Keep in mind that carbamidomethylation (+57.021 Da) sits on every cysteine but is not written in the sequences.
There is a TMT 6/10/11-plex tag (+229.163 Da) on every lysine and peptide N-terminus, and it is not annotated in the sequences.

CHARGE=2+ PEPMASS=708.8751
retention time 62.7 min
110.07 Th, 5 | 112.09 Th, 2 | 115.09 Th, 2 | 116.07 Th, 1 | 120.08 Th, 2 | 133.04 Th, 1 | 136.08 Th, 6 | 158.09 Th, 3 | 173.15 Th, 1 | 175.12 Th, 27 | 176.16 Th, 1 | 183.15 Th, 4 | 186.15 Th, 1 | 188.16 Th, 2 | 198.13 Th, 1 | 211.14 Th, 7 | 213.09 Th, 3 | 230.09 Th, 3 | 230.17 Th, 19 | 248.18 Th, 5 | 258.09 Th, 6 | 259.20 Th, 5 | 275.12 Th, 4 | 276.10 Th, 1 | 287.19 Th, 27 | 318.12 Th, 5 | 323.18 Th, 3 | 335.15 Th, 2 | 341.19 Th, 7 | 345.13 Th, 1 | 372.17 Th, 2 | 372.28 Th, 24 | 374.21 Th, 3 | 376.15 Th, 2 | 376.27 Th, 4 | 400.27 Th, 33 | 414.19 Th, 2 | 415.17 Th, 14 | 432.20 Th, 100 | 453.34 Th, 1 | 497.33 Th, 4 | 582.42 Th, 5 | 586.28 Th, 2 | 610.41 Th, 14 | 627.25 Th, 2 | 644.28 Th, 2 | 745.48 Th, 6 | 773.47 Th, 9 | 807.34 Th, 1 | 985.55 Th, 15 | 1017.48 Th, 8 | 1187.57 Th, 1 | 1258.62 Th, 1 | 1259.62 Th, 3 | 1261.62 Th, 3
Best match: GLPLYPDPCR
Match confidence: 99%
Mods: only the fixed ones
Molecular formula: C61[13C]4H102N15[15N]O17S
Share of listed intensity explained: 87%
Bonds covered: 8 of 9
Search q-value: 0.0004
Observed mass: 1415.736 Da
Order not fixed by the main ion series: P6-D7
Assignments: 112.09 (immonium R-NH3); 133.04 (immonium C(cam)); 136.08 (immonium Y); 158.09 (y1-NH3+); 175.12 (y1+); 183.15 (int LP-CO); 211.14 (int LP); 213.09 (int PD); 230.09 (int PC-CO); 230.17 (cleaved tag); 258.09 (int PC); 259.20 (a1+); 287.19 (b1+); 318.12 (y2-NH3+); 335.15 (y2+); 372.28 (a2+); 374.21 (int PLY); 376.15 (int YPD); 400.27 (b2+); 414.19 (y3-H2O+); 415.17 (y3-NH3+); 432.20 (y3+); 497.33 (b3+); 582.42 (a4+); 586.28 (int PLYPD); 610.41 (b4+); 627.25 (y5-NH3+); 644.28 (y5+); 745.48 (a5+); 773.47 (b5+); 807.34 (y6+); 985.55 (b7+); 1017.48 (y8+)

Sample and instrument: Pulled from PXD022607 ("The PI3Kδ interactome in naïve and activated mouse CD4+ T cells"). Species of origin: Mus musculus. The sample: material: CD4+ T cell blasts; extract: streptavidin affinity purification; mixed: p110δ-AviTag vs control pull-down, unstimulated vs TCR-stimulated. Enzyme used for proteolysis: trypsin. The measurements used Q Exactive Plus as the mass spectrometer and HCD for fragmentation.